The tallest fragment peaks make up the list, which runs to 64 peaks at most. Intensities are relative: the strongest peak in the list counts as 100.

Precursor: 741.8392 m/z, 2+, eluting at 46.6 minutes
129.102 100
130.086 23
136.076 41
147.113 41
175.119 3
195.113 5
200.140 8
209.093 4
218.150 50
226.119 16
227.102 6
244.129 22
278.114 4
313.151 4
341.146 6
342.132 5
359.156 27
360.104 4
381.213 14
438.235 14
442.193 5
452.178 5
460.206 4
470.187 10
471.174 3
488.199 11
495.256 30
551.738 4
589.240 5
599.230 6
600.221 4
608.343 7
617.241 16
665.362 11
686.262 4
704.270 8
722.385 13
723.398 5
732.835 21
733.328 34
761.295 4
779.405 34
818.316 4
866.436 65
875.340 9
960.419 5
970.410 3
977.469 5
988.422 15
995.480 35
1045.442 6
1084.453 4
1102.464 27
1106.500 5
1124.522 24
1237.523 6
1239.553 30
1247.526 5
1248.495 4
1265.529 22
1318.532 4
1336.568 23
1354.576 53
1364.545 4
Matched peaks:
- 147.113: y1 +K
- 218.150: y2 +A
- 381.213: y3 +Y
- 438.235: y4 +G
- 495.256: y5 +G
- 608.343: y6 +L
- 665.362: y7 +G
- 722.385: y8 +G
- 779.405: y9 +G
- 866.436: y10 +S
- 995.480: y11 +E
- 1124.522: y12 +E
- 1239.553: y13 +D
- 1354.576: y14 +D
- 244.129: b2 +KD
- 359.156: b3 +D
- 488.199: b4 +E
- 617.241: b5 +E
- 704.270: b6 +S
- 761.295: b7 +G
- 818.316: b8 +G
- 875.340: b9 +G
- 988.422: b10 +L
- 1045.442: b11 +G
- 1102.464: b12 +G
- 551.738: b12(2+)
- 1265.529: b13 +Y
- 1336.568: b14 +A
- 129.102: y1-H2O
- 130.086: y1-NH3
- 200.140: y2-H2O
- 977.469: y11-H2O
- 226.119: b2-H2O
- 227.102: b2-NH3
- 341.146: b3-H2O
- 342.132: b3-NH3
- 470.187: b4-H2O
- 471.174: b4-NH3
- 599.230: b5-H2O
- 600.221: b5-NH3
- 686.262: b6-H2O
- 970.410: b10-H2O
- 1084.453: b12-H2O
- 1247.526: b13-H2O
- 1248.495: b13-NH3
- 460.206: a4
- 732.835: precursor-H2O(2+)
- 733.328: precursor-NH3(2+)
- 278.114: internal GGY
- 360.104: internal DDE
- 136.076: immonium Y
Proposed peptide: KDDEESGGGLGGYAK [99%]
Formula: C61H95N17O26
Calculated monoisotopic mass: 1481.6634 Da
Error: +0.3 ppm
Matched intensity: 94%
Order not shown by the fragments: none

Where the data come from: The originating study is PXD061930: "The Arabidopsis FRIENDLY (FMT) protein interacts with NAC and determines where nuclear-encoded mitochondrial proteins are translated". This one is from Arabidopsis thaliana. Conditions of this sample: material: seedlings; time: 8 days growth, 6 h biotin labelling; medium: liquid medium; extract: streptavidin-purified biotinylated proteins, on-bead trypsin digest. Protease used: trypsin. The experiment used Q Exactive Plus as its mass spectrometer.